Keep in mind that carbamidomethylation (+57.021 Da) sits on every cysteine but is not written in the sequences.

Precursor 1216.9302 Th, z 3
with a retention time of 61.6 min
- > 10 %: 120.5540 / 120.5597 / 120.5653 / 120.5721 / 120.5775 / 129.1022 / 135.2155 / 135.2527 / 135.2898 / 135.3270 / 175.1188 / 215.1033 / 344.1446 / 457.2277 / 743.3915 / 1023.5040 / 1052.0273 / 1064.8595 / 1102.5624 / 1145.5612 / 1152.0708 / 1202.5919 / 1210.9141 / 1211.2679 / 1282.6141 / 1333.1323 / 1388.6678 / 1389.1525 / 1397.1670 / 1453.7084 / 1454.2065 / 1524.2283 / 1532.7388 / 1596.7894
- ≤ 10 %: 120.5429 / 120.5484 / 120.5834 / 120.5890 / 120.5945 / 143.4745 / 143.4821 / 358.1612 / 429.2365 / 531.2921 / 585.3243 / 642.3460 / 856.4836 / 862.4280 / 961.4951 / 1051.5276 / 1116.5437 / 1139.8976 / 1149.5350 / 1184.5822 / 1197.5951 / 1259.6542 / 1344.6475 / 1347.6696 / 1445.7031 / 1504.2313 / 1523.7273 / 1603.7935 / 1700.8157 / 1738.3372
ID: VDELKGTLQTMMAENIRDNTELNAVTTELQDR
Probability: 99%
Next best: nothing close
Modifications: none; Elemental formula: C150H254N44O57S2; Monoisotopic mass: 3647.7771 Da; Error: -2.3 ppm; Matched intensity: 60%; Cleavages seen: 17 of 31; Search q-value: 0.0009; Organism: Caenorhabditis elegans; Neutral mass: 3647.769 Da; Residues the ladder does not order: V1-D2, A13-E14, N15-D18, N19-E21, L22-A24, T26-E28, L29-D31
Peak assignments: 175.1188: y1; 531.2921: y4; 862.4280: y7; 961.4951: y8; 1259.6542: y11; 1603.7935: y14; 1051.5276: y18^2; 1282.6141: y22^2; 1333.1323: y23^2; 1397.1670: y24^2; 1453.7084: y25^2; 1504.2313: y26^2; 1532.7388: y27^2; 1596.7894: y28^2; 1145.5612: y30^3; 215.1033: b2; 344.1446: b3; 457.2277: b4; 585.3243: b5; 642.3460: b6; 743.3915: b7; 856.4836: b8; 1347.6696: b12; 1023.5040: b18^2; 1344.6475: b24^2; 1700.8157: y15-18; 1388.6678: y24-17^2; 1523.7273: y27-18^2; 1524.2283: y27-17^2; 429.2365: a4; 1210.9141: parent-18^3; 1211.2679: parent-17^3; 358.1612: int. DEL; 1052.0273: y18^2 iso1; 1454.2065: y25^2 iso1

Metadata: Species sampled: Caenorhabditis elegans. Sample details: treatment: BS3 cross-linking; dose: 0.5 mM BS3; extract: in-gel trypsin digest of cross-linked bands. Digestion enzyme: trypsin. MS/MS acquired on Orbitrap Ascend.